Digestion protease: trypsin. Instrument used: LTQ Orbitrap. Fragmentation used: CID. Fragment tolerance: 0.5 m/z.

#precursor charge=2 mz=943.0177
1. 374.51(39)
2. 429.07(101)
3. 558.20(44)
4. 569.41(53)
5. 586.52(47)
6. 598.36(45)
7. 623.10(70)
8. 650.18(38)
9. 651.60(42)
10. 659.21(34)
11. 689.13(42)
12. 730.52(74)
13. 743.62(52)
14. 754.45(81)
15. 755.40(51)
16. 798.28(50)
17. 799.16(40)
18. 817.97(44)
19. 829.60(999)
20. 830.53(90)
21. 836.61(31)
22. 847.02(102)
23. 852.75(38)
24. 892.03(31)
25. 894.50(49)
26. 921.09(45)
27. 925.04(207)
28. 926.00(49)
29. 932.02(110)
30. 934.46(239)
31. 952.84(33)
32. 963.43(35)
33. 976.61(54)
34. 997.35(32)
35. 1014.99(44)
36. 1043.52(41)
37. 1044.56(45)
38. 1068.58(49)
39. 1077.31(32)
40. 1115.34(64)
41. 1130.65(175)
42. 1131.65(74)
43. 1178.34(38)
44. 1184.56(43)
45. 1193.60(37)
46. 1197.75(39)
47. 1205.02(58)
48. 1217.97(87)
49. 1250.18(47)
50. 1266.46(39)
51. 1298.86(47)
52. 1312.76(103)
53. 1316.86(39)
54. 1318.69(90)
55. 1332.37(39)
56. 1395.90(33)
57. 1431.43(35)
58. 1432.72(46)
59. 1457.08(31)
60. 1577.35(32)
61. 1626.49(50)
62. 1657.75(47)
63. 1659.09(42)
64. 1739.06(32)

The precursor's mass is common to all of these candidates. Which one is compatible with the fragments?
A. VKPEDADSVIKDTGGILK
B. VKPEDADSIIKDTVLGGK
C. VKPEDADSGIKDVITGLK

The peptide is VKPEDADSIIKDTVLGGK (B). Compare the matched b and y ions: 11 for A, 16 for B and 11 for C.

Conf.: almost certain, 99%
Assignments:
  569.41 b5
  829.60 y16++
  1068.58 b10
  1130.65 y11
  1131.65 y11 isotope
  1298.86 y13-H2O
  1316.86 y13
  1657.75 y16
  1739.06 b17